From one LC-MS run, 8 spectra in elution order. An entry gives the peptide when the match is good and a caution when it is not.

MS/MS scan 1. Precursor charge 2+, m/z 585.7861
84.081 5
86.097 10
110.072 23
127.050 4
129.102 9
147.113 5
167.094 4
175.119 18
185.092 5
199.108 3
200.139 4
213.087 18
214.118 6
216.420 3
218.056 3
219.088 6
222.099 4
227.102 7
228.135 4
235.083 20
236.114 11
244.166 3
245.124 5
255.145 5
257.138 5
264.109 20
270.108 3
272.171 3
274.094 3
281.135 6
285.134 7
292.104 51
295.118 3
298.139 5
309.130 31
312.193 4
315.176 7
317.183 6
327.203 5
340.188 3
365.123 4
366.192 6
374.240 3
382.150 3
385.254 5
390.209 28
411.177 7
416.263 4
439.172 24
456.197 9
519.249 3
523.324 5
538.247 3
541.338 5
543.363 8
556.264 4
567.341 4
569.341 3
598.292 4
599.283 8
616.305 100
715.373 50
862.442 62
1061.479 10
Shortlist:
#1 (cam)-NHFVPEAGSR, possible, 50%
#2 NH(cam)FVPEAGSR, unlikely, 25%
#3 another sequence or form, unlikely, 25%
These differ only in where the modification sits.
Peak assignments, assuming the first:
* 110.072 = immonium H
* 175.119 = y1
* 199.108 = internal-PE-CO
* 227.102 = internal-PE
* 245.124 = y2-NH3
* 257.138 = internal-HF-CO
* 281.135 = a2
* 285.134 = internal-HF
* 292.104 = b2-NH3
* 298.139 = internal-PEA
* 309.130 = b2
* 390.209 = y4
* 439.172 = b3-NH3
* 456.197 = b3
* 519.249 = y5
* 598.292 = y6-H2O
* 599.283 = y6-NH3
* 616.305 = y6
* 715.373 = y7
* 862.442 = y8

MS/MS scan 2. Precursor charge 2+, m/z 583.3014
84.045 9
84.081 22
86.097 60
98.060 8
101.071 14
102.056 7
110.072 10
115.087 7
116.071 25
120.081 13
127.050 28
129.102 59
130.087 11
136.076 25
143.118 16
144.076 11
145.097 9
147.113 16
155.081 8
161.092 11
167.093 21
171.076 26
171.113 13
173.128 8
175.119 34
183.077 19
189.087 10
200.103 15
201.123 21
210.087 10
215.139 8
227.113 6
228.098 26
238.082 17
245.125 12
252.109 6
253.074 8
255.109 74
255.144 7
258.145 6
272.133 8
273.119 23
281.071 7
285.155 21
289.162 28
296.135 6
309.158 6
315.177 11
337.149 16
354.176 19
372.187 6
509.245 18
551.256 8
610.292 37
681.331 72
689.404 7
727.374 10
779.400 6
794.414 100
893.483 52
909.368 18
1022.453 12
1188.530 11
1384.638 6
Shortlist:
#1 (cam)-NTVIATGGYGR, likely, 70%
#2 another sequence or form, unlikely, 30%
Peak assignments:
* 86.097 = immonium L/I
* 136.076 = immonium Y
* 144.076 = a1
* 173.128 = internal-TV-CO
* 175.119 = y1
* 201.123 = internal-TV
* 245.125 = a2
* 255.109 = b2-H2O
* 273.119 = b2
* 354.176 = b3-H2O
* 372.187 = b3
* 509.245 = y5
* 610.292 = y6
* 681.331 = y7
* 794.414 = y8
* 893.483 = y9

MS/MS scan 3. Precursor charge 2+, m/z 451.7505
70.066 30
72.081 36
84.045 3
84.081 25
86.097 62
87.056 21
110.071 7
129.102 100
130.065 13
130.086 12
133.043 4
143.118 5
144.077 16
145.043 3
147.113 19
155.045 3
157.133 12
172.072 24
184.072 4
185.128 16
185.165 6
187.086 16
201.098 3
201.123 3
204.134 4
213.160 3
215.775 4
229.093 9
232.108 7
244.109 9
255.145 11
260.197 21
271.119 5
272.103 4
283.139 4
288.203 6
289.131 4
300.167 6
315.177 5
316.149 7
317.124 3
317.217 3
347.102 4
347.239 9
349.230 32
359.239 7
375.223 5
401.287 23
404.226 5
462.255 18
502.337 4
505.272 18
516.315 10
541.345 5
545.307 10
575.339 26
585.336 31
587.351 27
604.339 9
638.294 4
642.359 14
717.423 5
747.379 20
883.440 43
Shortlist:
#1 (cam)-GGGVISDLK, likely, 65%
#2 another sequence or form, unlikely, 35%
Peak assignments:
* 72.081 = immonium V
* 84.081 = immonium K-NH3
* 86.097 = immonium L/I
* 87.056 = a1
* 129.102 = y1-H2O
* 130.086 = y1-NH3
* 144.077 = a2
* 147.113 = y1
* 172.072 = b2
* 201.098 = a3
* 229.093 = b3
* 260.197 = y2
* 316.149 = internal-ISD
* 375.223 = y3
* 462.255 = y4
* 575.339 = y5

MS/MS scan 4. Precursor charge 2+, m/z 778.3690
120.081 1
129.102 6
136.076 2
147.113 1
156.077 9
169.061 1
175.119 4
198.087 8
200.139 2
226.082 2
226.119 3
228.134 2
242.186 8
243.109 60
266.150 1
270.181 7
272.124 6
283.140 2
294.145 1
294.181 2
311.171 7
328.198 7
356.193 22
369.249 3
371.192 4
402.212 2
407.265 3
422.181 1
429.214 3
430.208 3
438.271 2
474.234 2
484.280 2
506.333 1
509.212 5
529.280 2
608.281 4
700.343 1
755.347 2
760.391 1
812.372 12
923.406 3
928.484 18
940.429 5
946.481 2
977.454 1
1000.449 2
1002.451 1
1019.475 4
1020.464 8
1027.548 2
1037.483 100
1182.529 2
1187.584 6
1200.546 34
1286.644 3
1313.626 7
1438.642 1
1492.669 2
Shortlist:
#1 (cam)-ANIYPQGFVSC(cam)SR, likely, 70%
#2 another sequence or form, unlikely, 30%
Peak assignments:
* 120.081 = immonium F
* 136.076 = immonium Y
* 175.119 = y1
* 200.139 = internal-NI-CO
* 226.082 = b2-NH3
* 226.119 = internal-PQ
* 228.134 = internal-NI
* 243.109 = b2
* 283.140 = internal-PQG
* 328.198 = a3
* 356.193 = b3
* 422.181 = y3
* 430.208 = internal-PQGF
* 509.212 = y4
* 529.280 = internal-PQGFV
* 608.281 = y5
* 755.347 = y6
* 812.372 = y7
* 923.406 = y8-NH3
* 940.429 = y8
* 1019.475 = y9-H2O
* 1020.464 = y9-NH3
* 1037.483 = y9
* 1182.529 = y10-H2O
* 1200.546 = y10
* 1313.626 = y11

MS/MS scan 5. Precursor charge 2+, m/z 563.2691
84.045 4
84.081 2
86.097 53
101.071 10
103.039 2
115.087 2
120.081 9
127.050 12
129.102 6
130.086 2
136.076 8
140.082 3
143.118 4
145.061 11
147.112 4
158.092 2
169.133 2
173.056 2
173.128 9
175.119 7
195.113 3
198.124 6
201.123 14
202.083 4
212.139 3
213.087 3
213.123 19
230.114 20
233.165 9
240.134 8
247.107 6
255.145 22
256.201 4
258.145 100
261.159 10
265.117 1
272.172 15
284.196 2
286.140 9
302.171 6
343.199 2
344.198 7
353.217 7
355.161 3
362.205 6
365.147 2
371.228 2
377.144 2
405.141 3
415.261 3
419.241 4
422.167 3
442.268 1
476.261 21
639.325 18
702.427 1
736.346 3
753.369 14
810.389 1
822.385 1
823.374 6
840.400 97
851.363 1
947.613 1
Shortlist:
#1 (cam)-DISNYGFPR, probable, 85%
#2 another sequence or form, unlikely, 15%
Calculated monoisotopic mass: 1124.5251 Da
Species: Mus musculus
Peak assignments:
* 86.097 = immonium L/I
* 120.081 = immonium F
* 136.076 = immonium Y
* 145.061 = a1
* 158.092 = y1-NH3
* 173.056 = b1
* 173.128 = internal-IS-CO
* 175.119 = y1
* 201.123 = internal-IS
* 202.083 = internal-SN
* 255.145 = y2-NH3
* 258.145 = a2
* 272.172 = y2
* 286.140 = b2
* 355.161 = b3-H2O
* 365.147 = internal-SNY
* 419.241 = y3
* 422.167 = internal-SNYG
* 476.261 = y4
* 639.325 = y5
* 736.346 = y6-NH3
* 753.369 = y6
* 822.385 = y7-H2O
* 823.374 = y7-NH3
* 840.400 = y7

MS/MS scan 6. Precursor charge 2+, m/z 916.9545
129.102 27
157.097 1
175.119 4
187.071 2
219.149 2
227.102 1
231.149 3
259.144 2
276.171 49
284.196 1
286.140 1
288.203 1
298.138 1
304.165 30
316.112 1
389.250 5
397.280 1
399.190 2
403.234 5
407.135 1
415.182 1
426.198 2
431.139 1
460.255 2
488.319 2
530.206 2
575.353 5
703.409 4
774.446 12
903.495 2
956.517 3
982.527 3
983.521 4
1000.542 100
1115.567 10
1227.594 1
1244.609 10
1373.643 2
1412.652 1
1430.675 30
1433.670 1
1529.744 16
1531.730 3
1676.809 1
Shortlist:
#1 (cam)-VFVGEEDPEAQSVTLR, probable, 85%
#2 another sequence or form, unlikely, 15%
Calculated monoisotopic mass: 1831.8952 Da
Species: Mus musculus
Peak assignments:
* 129.102 = a1
* 157.097 = b1
* 175.119 = y1
* 187.071 = internal-GE
* 227.102 = internal-PE
* 276.171 = a2
* 286.140 = internal-VGE
* 288.203 = y2
* 298.138 = internal-PEA
* 304.165 = b2
* 316.112 = internal-GEE
* 389.250 = y3
* 403.234 = b3
* 415.182 = internal-VGEE
* 426.198 = internal-PEAQ
* 431.139 = internal-GEED
* 460.255 = b4
* 488.319 = y4
* 575.353 = y5
* 703.409 = y6
* 774.446 = y7
* 903.495 = y8
* 982.527 = y9-H2O
* 983.521 = y9-NH3
* 1000.542 = y9
* 1115.567 = y10
* 1227.594 = y11-NH3
* 1244.609 = y11
* 1373.643 = y12
* 1412.652 = y13-H2O
* 1430.675 = y13
* 1529.744 = y14
* 1676.809 = y15

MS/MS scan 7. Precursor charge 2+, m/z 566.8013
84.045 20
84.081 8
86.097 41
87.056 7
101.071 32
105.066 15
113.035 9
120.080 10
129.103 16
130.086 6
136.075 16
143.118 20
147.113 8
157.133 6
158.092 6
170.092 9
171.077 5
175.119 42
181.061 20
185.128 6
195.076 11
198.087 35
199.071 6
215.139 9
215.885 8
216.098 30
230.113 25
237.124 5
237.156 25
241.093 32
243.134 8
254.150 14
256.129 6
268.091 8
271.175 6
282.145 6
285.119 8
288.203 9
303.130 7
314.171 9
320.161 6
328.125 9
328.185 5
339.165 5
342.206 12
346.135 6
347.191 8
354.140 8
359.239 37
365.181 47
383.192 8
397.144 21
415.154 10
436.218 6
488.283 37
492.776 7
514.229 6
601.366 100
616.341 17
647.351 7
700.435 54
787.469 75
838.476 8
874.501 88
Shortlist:
#1 (carb)-SQSSVLEAIR, probable, 90%
Calculated monoisotopic mass: 1131.5884 Da
Species: Mus musculus
Peak assignments:
* 84.045 = immonium E-H2O
* 86.097 = immonium L/I
* 101.071 = immonium Q
* 157.133 = internal-AI-CO
* 158.092 = y1-NH3
* 175.119 = y1
* 185.128 = internal-AI
* 198.087 = internal-QS-H2O
* 215.139 = internal-LE-CO
* 216.098 = internal-QS
* 241.093 = b2-H2O
* 243.134 = internal-LE
* 271.175 = y2-NH3
* 285.119 = internal-QSS-H2O
* 288.203 = y2
* 303.130 = internal-QSS
* 314.171 = internal-LEA
* 328.125 = b3-H2O
* 342.206 = y6-NH3 2+
* 346.135 = b3
* 359.239 = y3
* 415.154 = b4-H2O
* 488.283 = y4
* 492.776 = y9-H2O 2+
* 514.229 = b5-H2O
* 601.366 = y5
* 700.435 = y6
* 787.469 = y7
* 874.501 = y8

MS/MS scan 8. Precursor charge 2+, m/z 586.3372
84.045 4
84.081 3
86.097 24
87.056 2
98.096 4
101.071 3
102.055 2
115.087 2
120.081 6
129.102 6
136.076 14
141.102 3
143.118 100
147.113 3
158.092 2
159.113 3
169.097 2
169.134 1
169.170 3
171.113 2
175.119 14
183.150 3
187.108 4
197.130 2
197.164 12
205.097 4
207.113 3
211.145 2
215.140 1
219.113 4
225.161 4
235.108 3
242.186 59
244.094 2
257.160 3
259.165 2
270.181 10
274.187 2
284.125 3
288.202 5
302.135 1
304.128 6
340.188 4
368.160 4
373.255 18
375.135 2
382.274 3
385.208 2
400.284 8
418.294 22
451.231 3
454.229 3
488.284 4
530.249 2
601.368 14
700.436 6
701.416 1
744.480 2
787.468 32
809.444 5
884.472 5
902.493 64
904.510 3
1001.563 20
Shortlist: unknown

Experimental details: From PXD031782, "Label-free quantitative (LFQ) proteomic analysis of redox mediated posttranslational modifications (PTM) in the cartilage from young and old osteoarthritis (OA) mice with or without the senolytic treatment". Sample source (organism): Mus musculus. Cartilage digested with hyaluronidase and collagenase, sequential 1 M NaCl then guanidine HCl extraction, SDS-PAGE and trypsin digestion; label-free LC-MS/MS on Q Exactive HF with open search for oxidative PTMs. Recorded for this sample: strain: C57BL/6; material: knee joint cartilage; health: osteoarthritis (anterior cruciate ligament transection). Proteins were subjected to digestion with trypsin. Note that the instrument was Q Exactive HF.